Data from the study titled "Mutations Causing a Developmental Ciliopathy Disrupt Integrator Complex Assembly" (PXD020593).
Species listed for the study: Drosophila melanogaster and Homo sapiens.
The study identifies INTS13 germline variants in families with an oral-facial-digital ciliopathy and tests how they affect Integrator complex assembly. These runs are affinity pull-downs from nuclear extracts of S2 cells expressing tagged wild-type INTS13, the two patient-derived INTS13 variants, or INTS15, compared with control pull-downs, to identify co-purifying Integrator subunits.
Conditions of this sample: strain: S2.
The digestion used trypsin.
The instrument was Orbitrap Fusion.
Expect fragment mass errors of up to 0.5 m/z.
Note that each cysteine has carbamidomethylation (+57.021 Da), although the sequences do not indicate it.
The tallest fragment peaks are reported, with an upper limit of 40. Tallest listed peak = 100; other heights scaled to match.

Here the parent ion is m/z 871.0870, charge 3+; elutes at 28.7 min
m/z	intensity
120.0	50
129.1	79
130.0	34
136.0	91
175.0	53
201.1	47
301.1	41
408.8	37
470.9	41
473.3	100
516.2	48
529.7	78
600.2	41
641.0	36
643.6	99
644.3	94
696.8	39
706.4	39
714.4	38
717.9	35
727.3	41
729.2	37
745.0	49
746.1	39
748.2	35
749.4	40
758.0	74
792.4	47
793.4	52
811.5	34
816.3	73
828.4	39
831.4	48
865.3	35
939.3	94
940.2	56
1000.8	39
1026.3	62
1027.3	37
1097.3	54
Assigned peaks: y1 +R at 175.0; y4 +YMM at 600.2; y5 +E at 729.2; y7 +PL at 939.3; y8 +S at 1026.3; y9 +A at 1097.3; b2 +YH at 301.1; b6 at 816.3; b6^2+ at 408.8; b7^2+ +E at 473.3; b8^2+ +L at 529.7; b10^2+ +LD at 643.6; b12^2+ +LD at 758.0; b13^2+ +A at 793.4; p-H2O^3+ at 865.3; imm(Y) at 136.0; y7 isotope at 940.2; y8 isotope at 1027.3
What it could be:
  YHQHLHELLDLDASPLEYMMR	high, 99%
Calculated monoisotopic mass: 2610.2359 Da; Bonds covered: 11 of 20; Measured neutral mass: 2610.239 Da